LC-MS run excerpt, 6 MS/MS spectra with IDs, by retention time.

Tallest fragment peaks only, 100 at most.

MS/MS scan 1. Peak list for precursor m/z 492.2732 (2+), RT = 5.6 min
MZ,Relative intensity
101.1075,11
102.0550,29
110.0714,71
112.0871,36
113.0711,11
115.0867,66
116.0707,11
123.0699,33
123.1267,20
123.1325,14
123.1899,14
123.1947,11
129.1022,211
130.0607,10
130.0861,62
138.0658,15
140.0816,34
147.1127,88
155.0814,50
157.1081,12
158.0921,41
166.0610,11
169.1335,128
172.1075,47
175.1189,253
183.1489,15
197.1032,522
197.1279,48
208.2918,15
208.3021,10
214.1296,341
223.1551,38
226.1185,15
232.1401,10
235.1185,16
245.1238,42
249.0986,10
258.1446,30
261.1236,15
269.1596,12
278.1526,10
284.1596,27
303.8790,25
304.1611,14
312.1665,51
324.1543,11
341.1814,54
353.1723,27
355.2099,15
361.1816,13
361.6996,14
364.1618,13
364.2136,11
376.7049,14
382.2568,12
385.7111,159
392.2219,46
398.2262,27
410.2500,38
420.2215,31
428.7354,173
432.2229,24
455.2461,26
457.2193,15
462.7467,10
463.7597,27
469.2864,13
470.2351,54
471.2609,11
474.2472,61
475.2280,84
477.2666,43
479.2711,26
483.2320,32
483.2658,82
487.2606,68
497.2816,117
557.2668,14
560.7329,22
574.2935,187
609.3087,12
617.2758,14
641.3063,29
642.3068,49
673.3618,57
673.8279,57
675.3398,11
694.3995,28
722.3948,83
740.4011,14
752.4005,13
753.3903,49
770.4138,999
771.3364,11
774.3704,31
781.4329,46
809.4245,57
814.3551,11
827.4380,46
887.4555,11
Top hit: GRPVSPQSR, probability 99%
Bond coverage: 7 of 8 | Order taken from the database: P6-Q7
Matched peaks: 112.0871 is immonium R-NH3 | 157.1081 is y1-H2O | 158.0921 is y1-NH3 | 169.1335 is int(PV-CO) | 175.1189 is y1 | 197.1032 is b2-NH3 | 197.1279 is int(PV) | 214.1296 is b2 | 226.1185 is int(PQ) | 245.1238 is y2-NH3 | 284.1596 is int(PVS) | 361.6996 is b7^2 | 376.7049 is y7-H2O^2 | 382.2568 is a4 | 385.7111 is y7^2 | 410.2500 is b4 | 455.2461 is y8-NH3^2 | 463.7597 is y8^2 | 469.2864 is a5 | 470.2351 is y4-NH3 | 479.2711 is b5-H2O | 483.2658 is p-H2O^2 | 487.2606 is y4 | 497.2816 is b5 | 557.2668 is y5-NH3 | 574.2935 is y5 | 673.3618 is y6 | 694.3995 is a7 | 722.3948 is b7 | 752.4005 is y7-H2O | 753.3903 is y7-NH3 | 770.4138 is y7 | 781.4329 is a8 | 809.4245 is b8

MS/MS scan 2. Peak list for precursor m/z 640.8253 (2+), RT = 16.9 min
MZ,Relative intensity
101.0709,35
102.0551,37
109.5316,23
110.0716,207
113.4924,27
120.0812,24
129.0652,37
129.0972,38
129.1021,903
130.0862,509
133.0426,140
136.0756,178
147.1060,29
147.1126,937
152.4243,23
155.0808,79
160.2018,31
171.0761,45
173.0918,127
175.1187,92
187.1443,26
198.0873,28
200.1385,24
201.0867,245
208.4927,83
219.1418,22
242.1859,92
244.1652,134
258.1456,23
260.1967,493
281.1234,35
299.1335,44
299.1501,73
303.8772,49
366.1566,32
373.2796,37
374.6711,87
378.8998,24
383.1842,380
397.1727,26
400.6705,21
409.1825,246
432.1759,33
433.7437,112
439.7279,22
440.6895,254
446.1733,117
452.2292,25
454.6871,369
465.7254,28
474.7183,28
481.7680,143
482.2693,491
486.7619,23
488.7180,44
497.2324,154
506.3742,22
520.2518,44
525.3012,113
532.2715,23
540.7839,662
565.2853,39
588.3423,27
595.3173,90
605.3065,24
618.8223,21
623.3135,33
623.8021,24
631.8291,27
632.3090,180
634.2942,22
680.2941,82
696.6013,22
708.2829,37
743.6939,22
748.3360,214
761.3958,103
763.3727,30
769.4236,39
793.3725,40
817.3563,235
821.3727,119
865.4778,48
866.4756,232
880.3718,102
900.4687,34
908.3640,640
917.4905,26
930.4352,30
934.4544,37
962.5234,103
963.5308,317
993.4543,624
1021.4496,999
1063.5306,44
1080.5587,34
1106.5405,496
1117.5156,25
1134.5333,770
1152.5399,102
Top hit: AEYRNNC(+57.02)LLK, probability 99%
Bond coverage: 9 of 9 | Order taken from the database: none
Matched peaks: 102.0551 is immonium E | 129.1021 is y1-H2O | 130.0862 is y1-NH3 | 133.0426 is immonium C(cam) | 136.0756 is immonium Y | 147.1126 is y1 | 173.0918 is a2 | 201.0867 is b2 | 242.1859 is y2-H2O | 260.1967 is y2 | 366.1566 is b6-NH3^2 | 373.2796 is y3 | 374.6711 is b6^2 | 446.1733 is b7-NH3^2 | 454.6871 is b7^2 | 520.2518 is b4 | 532.2715 is y8-NH3^2 | 540.7839 is y8^2 | 605.3065 is y9^2 | 632.3090 is p-NH3^2 | 634.2942 is b5 | 748.3360 is b6 | 761.3958 is y6 | 880.3718 is a7 | 900.4687 is y7-NH3 | 908.3640 is b7 | 917.4905 is y7 | 993.4543 is a8 | 1021.4496 is b8 | 1063.5306 is y8-NH3 | 1080.5587 is y8 | 1106.5405 is a9 | 1117.5156 is b9-NH3 | 1134.5333 is b9

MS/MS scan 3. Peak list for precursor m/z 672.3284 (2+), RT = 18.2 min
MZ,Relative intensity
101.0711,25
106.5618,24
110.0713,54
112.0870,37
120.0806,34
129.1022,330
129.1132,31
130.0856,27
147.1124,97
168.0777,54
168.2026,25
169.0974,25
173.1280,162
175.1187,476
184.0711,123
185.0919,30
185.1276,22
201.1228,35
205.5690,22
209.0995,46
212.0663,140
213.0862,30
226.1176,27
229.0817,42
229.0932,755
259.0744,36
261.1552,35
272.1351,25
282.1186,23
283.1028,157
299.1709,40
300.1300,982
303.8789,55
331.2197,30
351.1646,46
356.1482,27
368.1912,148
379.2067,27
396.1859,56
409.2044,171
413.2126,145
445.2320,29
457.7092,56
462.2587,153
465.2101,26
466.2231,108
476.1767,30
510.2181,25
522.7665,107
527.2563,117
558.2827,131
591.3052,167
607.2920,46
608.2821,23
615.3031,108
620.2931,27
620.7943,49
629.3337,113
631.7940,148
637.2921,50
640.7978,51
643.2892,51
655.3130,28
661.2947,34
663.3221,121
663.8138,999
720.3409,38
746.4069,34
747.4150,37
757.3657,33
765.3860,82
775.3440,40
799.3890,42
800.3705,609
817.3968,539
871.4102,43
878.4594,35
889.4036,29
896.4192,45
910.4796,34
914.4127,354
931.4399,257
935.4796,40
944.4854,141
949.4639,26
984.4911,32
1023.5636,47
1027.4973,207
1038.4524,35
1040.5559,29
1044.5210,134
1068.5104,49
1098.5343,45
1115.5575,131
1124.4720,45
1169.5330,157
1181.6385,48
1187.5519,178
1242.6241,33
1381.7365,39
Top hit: NNALNPEEMRR, probability 99%
Bond coverage: 10 of 10 | Order taken from the database: none
Matched peaks: 112.0870 is immonium R-NH3 | 129.1132 is immonium R | 175.1187 is y1 | 185.1276 is int(AL) | 212.0663 is b2-NH3 | 229.0932 is b2 | 272.1351 is a3 | 282.1186 is b3-H2O | 283.1028 is b3-NH3 | 299.1709 is int(NAL) | 300.1300 is b3 | 331.2197 is y2 | 396.1859 is b4-NH3 | 409.2044 is y6^2 | 413.2126 is b4 | 445.2320 is y3-NH3 | 457.7092 is y7-NH3^2 | 462.2587 is y3 | 466.2231 is y7^2 | 522.7665 is y8^2 | 527.2563 is b5 | 558.2827 is y9^2 | 591.3052 is y4 | 615.3031 is y10^2 | 643.2892 is int(PEEMR) | 663.3221 is p-H2O^2 | 663.8138 is p-NH3^2 | 720.3409 is y5 | 799.3890 is y6-H2O | 800.3705 is y6-NH3 | 817.3968 is y6 | 914.4127 is y7-NH3 | 931.4399 is y7 | 1027.4973 is y8-NH3 | 1044.5210 is y8 | 1098.5343 is y9-NH3 | 1115.5575 is y9 | 1169.5330 is b10

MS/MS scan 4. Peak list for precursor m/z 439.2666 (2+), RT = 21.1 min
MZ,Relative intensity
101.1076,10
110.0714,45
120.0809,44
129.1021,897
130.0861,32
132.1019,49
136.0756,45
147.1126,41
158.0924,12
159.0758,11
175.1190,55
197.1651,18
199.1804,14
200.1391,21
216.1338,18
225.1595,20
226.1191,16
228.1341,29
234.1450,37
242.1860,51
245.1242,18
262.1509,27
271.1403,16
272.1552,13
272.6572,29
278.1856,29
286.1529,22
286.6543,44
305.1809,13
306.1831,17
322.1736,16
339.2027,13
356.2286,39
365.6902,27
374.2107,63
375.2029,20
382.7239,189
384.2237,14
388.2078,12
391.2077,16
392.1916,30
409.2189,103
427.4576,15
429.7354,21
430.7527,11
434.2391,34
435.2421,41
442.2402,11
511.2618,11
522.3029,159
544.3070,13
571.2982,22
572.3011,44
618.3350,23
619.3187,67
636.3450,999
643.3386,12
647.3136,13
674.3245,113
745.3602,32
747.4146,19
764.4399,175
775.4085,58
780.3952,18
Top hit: IKNLFSR, probability 99%
Bond coverage: 6 of 6 | Order taken from the database: none
Matched peaks: 101.1076 is immonium K | 120.0809 is immonium F | 158.0924 is y1-NH3 | 175.1190 is y1 | 200.1391 is int(NL-CO) | 225.1595 is b2-NH3 | 228.1341 is int(NL) | 242.1860 is b2 | 245.1242 is y2-NH3 | 262.1509 is y2 | 339.2027 is b3-NH3 | 356.2286 is b3 | 374.2107 is y6-NH3^2 | 375.2029 is int(NLF) | 382.7239 is y6^2 | 391.2077 is y3-H2O | 392.1916 is y3-NH3 | 409.2189 is y3 | 430.7527 is p-NH3^2 | 522.3029 is y4 | 618.3350 is y5-H2O | 619.3187 is y5-NH3 | 636.3450 is y5 | 747.4146 is y6-NH3 | 764.4399 is y6

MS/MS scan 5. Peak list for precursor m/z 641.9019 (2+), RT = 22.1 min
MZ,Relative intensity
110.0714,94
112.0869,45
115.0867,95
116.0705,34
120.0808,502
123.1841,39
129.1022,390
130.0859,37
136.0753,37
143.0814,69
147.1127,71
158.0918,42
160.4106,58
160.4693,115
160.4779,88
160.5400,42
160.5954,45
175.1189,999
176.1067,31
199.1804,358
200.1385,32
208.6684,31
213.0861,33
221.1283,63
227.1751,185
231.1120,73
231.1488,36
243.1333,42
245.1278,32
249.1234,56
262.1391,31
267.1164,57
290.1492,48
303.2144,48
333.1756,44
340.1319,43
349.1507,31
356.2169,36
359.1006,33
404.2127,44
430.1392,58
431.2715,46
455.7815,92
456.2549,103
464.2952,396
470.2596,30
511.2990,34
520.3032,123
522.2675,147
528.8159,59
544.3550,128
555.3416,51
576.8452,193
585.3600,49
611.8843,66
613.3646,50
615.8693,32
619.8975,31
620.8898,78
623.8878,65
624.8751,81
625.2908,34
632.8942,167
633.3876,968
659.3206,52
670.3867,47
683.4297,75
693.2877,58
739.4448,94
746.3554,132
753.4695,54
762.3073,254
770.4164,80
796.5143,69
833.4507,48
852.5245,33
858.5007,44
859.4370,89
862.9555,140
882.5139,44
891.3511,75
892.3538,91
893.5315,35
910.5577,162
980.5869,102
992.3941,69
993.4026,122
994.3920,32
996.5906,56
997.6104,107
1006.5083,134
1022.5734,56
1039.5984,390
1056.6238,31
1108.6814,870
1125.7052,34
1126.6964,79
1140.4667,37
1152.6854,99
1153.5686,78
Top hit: ILENLRLQKR, probability 99%
Bond coverage: 8 of 9 | Order taken from the database: L5-R6
Matched peaks: 112.0869 is immonium R-NH3 | 158.0918 is y1-NH3 | 175.1189 is y1 | 199.1804 is a2 | 227.1751 is b2 | 243.1333 is int(LE) | 303.2144 is y2 | 356.2169 is b3 | 431.2715 is y3 | 455.7815 is y7-NH3^2 | 464.2952 is y7^2 | 470.2596 is b4 | 520.3032 is y8-NH3^2 | 528.8159 is y8^2 | 544.3550 is y4 | 576.8452 is y9-NH3^2 | 585.3600 is y9^2 | 632.8942 is p-H2O^2 | 633.3876 is p-NH3^2 | 683.4297 is y5-NH3 | 739.4448 is b6 | 796.5143 is y6-NH3 | 852.5245 is b7 | 910.5577 is y7-NH3 | 980.5869 is b8 | 1039.5984 is y8-NH3 | 1056.6238 is y8 | 1108.6814 is b9 | 1152.6854 is y9-NH3

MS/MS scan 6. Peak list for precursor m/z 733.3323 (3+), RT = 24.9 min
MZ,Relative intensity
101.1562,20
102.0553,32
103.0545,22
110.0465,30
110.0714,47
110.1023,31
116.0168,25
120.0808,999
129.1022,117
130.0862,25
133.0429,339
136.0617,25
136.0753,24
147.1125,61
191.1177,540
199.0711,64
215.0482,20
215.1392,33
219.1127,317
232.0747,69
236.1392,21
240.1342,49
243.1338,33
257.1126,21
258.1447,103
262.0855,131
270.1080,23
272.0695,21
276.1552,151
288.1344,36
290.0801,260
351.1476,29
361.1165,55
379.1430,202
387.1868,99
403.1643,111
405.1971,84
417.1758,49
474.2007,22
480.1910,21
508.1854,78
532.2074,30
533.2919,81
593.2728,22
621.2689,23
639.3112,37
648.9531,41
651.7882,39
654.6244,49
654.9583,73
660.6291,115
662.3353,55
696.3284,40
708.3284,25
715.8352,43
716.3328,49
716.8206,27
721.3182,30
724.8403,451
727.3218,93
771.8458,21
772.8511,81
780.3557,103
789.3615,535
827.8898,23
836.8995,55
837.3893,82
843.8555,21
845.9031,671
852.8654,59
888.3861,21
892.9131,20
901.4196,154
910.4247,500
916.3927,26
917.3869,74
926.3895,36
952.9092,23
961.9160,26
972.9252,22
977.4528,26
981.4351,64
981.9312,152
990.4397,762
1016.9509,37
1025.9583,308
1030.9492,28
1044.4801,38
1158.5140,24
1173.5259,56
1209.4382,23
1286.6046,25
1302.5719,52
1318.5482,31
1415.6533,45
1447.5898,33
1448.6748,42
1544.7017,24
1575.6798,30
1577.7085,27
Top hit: FAC(+57.02)ELEGNSGRWEEKEEK, probability 99%
Bond coverage: 14 of 17 | Order taken from the database: S9-R11, W12-E13
Matched peaks: 102.0553 is immonium E | 120.0808 is immonium F | 129.1022 is y1-H2O | 130.0862 is y1-NH3 | 133.0429 is immonium C(cam) | 147.1125 is y1 | 191.1177 is a2 | 215.1392 is int(EL-CO) | 219.1127 is b2 | 232.0747 is int(AC(+57.02)) | 243.1338 is int(EL) | 258.1447 is y2-H2O | 262.0855 is int(C(+57.02)E-CO) | 272.0695 is int(C(+57.02)E-H2O) | 276.1552 is y2 | 290.0801 is int(C(+57.02)E) | 351.1476 is a3 | 361.1165 is int(AC(+57.02)E) | 379.1430 is b3 | 387.1868 is y3-H2O | 403.1643 is int(C(+57.02)EL) | 405.1971 is y3 | 474.2007 is int(AC(+57.02)EL) | 480.1910 is a4 | 508.1854 is b4 | 532.2074 is int(C(+57.02)ELE) | 533.2919 is y4 | 593.2728 is a5 | 621.2689 is b5 | 639.3112 is y10^2 | 660.6291 is y16^3 | 662.3353 is y5 | 696.3284 is y11^2 | 715.8352 is y12-H2O^2 | 716.3328 is y12-NH3^2 | 724.8403 is y12^2 | 727.3218 is p-H2O^3 | 780.3557 is y13-H2O^2 | 789.3615 is y13^2 | 836.8995 is y14-H2O^2 | 837.3893 is y14-NH3^2 | 845.9031 is y14^2 | 888.3861 is b15-H2O^2 | 901.4196 is y15-H2O^2 | 910.4247 is y15^2 | 952.9092 is b16-H2O^2 | 961.9160 is b16^2 | 977.4528 is y7 | 981.4351 is y16-H2O^2 | 981.9312 is y16-NH3^2 | 990.4397 is y16^2 | 1016.9509 is y17-H2O^2 | 1025.9583 is y17^2 | 1448.6748 is y12 | 1577.7085 is y13

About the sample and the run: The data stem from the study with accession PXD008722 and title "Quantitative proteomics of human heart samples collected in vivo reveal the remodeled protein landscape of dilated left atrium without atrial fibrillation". Sample species: Homo sapiens. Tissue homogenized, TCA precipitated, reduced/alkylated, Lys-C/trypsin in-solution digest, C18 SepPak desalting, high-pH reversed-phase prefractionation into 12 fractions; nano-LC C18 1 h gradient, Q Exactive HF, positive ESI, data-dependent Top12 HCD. Recorded for this sample: material: right atrium biopsy; clinical group: mitral valve regurgitation; fraction: 6. enzyme=trypsin. Fragmentation: HCD.